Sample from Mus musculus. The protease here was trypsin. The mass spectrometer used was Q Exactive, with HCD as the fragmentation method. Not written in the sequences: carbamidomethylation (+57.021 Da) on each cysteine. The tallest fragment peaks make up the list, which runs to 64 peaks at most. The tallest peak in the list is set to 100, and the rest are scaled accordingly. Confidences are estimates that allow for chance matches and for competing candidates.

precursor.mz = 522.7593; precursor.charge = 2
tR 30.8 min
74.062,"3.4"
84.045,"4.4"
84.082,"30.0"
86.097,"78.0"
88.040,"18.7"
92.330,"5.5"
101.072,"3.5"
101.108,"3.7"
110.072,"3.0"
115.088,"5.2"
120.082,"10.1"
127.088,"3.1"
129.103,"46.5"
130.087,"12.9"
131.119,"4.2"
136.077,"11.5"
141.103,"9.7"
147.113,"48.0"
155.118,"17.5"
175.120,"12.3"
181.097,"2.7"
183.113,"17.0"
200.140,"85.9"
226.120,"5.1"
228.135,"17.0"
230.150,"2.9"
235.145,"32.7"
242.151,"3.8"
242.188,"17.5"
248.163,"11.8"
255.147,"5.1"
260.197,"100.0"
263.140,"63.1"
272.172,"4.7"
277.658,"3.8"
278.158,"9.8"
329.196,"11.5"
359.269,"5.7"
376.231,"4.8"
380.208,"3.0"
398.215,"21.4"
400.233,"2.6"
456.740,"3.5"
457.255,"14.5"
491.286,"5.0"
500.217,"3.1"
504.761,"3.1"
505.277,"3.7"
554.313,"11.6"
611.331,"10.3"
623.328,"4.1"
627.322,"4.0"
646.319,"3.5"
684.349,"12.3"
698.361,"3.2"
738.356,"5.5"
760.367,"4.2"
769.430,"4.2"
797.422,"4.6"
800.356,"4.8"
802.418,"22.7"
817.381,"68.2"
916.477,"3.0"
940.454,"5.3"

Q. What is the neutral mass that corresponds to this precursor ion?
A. 1043.504 Da, obtained as 2 × (m/z − 1.00728).

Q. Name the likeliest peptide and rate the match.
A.
1. NIGNTSEGPR: 0.99

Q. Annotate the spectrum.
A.
m/z 74.062: imm T
m/z 84.045: imm E-18
m/z 86.097: imm L/I
m/z 175.120: y1
m/z 200.140: a2
m/z 228.135: b2
m/z 255.147: y2-17
m/z 272.172: y2
m/z 329.196: y3
m/z 646.319: y6
m/z 760.367: y7
m/z 800.356: y8-17
m/z 817.381: y8
Likely interfering peptide: RGPSPQDQSGPGGAPR (3+, m/z 521.93): b4 398.215, y4 400.233, y5 457.255, y7 611.331, b6 623.328, y8 698.361, b7 738.356